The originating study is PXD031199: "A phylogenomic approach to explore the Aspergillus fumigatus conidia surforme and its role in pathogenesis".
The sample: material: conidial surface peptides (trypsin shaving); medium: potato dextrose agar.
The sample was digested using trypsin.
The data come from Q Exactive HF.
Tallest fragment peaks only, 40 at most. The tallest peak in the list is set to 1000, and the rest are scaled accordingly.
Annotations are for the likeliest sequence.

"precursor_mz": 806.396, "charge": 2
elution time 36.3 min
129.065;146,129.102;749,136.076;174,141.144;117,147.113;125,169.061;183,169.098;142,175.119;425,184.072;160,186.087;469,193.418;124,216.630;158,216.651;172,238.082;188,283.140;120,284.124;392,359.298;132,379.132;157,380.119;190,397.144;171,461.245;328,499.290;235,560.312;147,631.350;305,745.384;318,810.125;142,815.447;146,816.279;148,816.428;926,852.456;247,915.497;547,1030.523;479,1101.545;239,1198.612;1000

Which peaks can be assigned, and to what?
b2-NH3 169.06, int(PA) 169.10, y1 175.12, b2 186.09, int(NPA) 283.14, int(PAD) 284.12, b4-NH3 397.14, y4 461.25, y5 560.31, y6 631.35, y8 816.43, y9 915.50, y10 1030.52, y12 1198.61

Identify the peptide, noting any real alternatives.
* GQNNPADVANAVNTAR, 99%